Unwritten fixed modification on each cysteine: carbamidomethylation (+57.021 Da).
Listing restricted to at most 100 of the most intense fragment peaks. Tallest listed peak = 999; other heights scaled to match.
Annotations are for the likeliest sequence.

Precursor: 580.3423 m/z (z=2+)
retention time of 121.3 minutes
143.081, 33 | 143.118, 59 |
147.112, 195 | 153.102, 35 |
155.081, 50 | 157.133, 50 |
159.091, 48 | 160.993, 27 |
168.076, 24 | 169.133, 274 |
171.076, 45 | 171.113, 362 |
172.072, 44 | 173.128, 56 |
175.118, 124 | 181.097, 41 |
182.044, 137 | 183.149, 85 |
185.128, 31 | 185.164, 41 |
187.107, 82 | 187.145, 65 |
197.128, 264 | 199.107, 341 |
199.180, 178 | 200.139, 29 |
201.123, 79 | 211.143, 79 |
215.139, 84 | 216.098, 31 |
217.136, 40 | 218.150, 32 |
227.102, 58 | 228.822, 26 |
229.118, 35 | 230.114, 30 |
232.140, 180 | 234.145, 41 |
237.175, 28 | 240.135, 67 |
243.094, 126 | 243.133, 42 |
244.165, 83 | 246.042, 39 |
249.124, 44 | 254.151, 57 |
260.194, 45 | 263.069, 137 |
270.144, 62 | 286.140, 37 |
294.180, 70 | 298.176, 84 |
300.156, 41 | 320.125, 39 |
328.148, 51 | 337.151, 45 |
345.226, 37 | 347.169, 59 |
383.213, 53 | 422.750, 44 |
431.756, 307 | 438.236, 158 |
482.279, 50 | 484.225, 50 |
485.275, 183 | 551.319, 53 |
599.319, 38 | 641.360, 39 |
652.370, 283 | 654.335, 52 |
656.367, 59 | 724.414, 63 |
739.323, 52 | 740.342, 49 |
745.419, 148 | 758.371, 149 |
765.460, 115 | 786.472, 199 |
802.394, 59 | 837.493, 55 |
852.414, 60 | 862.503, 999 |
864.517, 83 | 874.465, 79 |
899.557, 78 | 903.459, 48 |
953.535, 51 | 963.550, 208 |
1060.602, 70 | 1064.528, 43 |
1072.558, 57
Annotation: y1 +K = 147.11 | y2 +S = 234.15 | y4 +FG = 438.24 | y5 +L = 551.32 | y6 +T = 652.37 | y8 +PL = 862.50 | y8(2+) = 431.76 | y9 +T = 963.55 | y9(2+) = 482.28 | y10 +P = 1060.60 | b2 +VP = 197.13 | b3 +T = 298.18 | y8-H2O(2+) = 422.75 | a2 = 169.13
Proposed peptide: VPTPLTLFGSK
Certainty: 0.99
Mods: none
Chemical formula: C55H90N12O15
Precursor error: +4.5 ppm
Cleavages seen: 8 of 10
Measured neutral mass: 1158.670 Da
Order not fixed by the main ion series: P4-L5, F8-G9

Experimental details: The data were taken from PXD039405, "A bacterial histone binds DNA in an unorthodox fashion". Experimental condition: organism: Bdellovibrio bacteriovorus; material: cells; extract: whole cell extract; method: Q Exactive, HCD, 120 min gradient. The digesting enzyme was trypsin. The method of fragmentation was HCD.